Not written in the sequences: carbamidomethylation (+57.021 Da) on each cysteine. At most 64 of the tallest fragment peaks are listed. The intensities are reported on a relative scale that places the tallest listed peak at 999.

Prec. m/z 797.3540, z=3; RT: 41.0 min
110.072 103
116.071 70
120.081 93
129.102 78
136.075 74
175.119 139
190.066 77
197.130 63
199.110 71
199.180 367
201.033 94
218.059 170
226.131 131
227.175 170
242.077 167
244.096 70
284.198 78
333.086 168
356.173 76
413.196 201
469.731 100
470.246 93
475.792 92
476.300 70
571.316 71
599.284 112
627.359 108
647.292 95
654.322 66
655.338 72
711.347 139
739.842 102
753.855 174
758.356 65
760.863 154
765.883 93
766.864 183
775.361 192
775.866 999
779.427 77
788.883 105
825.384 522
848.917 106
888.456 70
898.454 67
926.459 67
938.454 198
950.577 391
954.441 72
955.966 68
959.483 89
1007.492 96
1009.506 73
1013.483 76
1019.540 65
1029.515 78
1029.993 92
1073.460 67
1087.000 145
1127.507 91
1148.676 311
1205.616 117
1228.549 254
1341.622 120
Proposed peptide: GCDFDVFAHITNSTPEEHTGR
Posterior probability: 0.99
Mods: only the fixed ones | Calculated monoisotopic mass: 2389.0393 Da | Error: +0.4 ppm | Matched intensity: 36% | Cleavages seen: 15 of 20 | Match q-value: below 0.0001 | From protein: Protein-glutamine gamma-glutamyltransferase 2 (TGM2, P51176) | Residues: 486-506 | Taxon: Bos taurus | Observed mass: 2389.040 Da
Peak labels: y7 at 825.384, y11 at 1228.549, y7^2+ at 413.196, y14^2+ at 775.361, y14-NH3^2+ at 766.864, b2 at 218.059, b3 at 333.086, y19^2+ at 1087.000, y1 at 175.119, y12 at 1341.622, y5 at 599.284, y15^2+ at 848.917, imm. H at 110.072, y13^2+ at 739.842, y4 at 470.246, imm. F at 120.081, y10 at 1127.507, a2 at 190.066, y9 at 1013.483, int. FAH at 356.173, y17^2+ at 955.966, y16^2+ at 898.454

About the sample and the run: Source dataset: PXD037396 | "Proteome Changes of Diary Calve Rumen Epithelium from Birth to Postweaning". Species: Bos taurus. Conditions of this sample: strain: Holstein; material: rumen epithelium. enzyme=trypsin. Spectra were recorded on Q Exactive HF using HCD fragmentation.